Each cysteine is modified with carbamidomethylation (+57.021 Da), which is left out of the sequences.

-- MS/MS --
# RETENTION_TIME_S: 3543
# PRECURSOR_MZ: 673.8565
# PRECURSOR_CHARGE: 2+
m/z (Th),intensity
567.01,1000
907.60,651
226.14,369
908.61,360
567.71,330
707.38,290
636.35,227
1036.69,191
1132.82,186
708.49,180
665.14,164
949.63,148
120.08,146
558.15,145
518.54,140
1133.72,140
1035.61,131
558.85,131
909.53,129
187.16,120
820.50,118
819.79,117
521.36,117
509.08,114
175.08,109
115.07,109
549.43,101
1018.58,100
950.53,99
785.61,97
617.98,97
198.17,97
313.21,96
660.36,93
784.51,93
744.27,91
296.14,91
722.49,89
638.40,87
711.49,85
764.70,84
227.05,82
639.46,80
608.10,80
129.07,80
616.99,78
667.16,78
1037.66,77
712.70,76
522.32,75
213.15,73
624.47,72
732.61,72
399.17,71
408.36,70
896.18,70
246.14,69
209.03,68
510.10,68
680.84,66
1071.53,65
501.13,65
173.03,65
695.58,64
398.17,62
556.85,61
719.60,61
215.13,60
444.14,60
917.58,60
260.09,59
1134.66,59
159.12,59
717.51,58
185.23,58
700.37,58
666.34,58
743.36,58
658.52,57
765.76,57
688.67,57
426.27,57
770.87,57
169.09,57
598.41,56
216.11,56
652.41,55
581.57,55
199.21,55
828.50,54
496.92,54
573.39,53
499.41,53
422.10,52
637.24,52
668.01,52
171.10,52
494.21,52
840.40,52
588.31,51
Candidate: LTPQSLADFQAR - 99%
PTMs: none
Monoisotopic mass: 1345.6990 Da
Precursor mass error: -0.4 ppm
Share of listed intensity explained: 36%
Backbone bonds with an ion: 9 of 11
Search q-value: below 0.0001
Protein: Phosphodiesterase (TGME49_202540, S8F656)
Precursor neutral mass: 1345.698 Da
Residues whose order the peaks leave open: L1-T2, F9-Q10
Fragment annotation: 175.08 is y1 | 246.14 is y2 | 521.36 is y4 | 636.35 is y5 | 707.38 is y6 | 820.50 is y7 | 907.60 is y8 | 1035.61 is y9 | 518.54 is y9^2 | 567.01 is y10^2 | 215.13 is b2 | 711.49 is b7 | 1018.58 is y9-NH3 | 187.16 is a2 | 499.41 is a5 | 665.14 is precursor-H2O^2 | 120.08 is immonium F | 637.24 is y5+i | 908.61 is y8+i

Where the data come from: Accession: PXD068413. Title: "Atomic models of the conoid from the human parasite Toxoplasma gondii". Sample source (organism): Toxoplasma gondii. Protease: trypsin. The measurements were made on Orbitrap Eclipse. Fragment m/z values are accurate only to about 0.5.